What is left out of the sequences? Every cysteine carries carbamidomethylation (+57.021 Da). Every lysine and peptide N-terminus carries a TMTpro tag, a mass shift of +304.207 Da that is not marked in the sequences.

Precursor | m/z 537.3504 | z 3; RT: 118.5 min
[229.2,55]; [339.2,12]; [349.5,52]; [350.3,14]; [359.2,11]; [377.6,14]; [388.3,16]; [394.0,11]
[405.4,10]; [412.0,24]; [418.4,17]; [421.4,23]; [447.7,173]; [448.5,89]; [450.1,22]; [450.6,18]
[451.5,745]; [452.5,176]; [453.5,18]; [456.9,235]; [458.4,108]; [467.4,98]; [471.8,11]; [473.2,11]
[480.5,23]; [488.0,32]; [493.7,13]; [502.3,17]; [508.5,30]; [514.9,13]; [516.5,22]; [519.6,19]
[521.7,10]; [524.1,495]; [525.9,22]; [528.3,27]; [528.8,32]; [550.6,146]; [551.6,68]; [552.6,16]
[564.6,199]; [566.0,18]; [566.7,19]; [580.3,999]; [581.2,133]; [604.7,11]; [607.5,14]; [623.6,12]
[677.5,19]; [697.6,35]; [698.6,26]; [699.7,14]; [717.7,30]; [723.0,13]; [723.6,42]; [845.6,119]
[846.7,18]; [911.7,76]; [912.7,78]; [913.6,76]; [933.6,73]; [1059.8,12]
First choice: ILSVSELLK 95%
Formula: C62[13C]14H134N12[15N]4O20; Precursor mass error: -1.1 ppm; Cleavages seen: 4 of 8; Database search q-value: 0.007; Protein: Neuroblastoma amplified sequence (Nbas, E9Q411); Position in protein: 1042-1050
Assignments: {"b8++": 580.3, "y1": 451.5, "b7++": 524.1, "y2": 564.6, "y1 13C": 452.5, "y5++": 447.7, "b6-H2O++": 458.4, "b6++": 467.4, "b6": 933.6, "y6-H2O++": 488.0, "b4": 717.7}

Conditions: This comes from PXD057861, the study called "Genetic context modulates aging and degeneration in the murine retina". Organism: Mus musculus. Enzyme: trypsin. MS/MS on Orbitrap Eclipse, fragmentation by CID. Fragments were measured at unit resolution, so match them within 0.5 m/z.